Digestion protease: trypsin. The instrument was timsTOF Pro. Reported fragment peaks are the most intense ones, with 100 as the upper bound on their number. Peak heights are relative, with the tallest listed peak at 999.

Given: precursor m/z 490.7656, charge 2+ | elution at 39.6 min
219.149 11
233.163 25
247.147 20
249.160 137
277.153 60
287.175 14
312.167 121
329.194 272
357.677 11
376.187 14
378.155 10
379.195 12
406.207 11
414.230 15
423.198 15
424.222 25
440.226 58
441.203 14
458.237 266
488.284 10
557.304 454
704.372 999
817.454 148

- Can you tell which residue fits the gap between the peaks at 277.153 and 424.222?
  Observed difference: 147.069. Matching residue: phenylalanine (F). Residue mass: 147.068.

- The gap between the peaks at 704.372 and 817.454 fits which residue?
  The residue mass of leucine or isoleucine (L/I) is 113.084, which matches the gap of 113.082.

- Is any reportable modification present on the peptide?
  Negative.

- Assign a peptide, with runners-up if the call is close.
  YLFVEPGR (prob. 0.99)

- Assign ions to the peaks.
  704.372 is y6, 557.304 is y5, 329.194 is y3, 458.237 is y4, 817.454 is y7, 249.160 is a2, 312.167 is y3-NH3, 277.153 is b2, 440.226 is y4-H2O, 424.222 is b3, 441.203 is y4-NH3, 376.187 is internal-FVE, 406.207 is b3-H2O

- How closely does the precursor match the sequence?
  The calculated value is m/z 490.7636, and the resulting error is +4.0 ppm.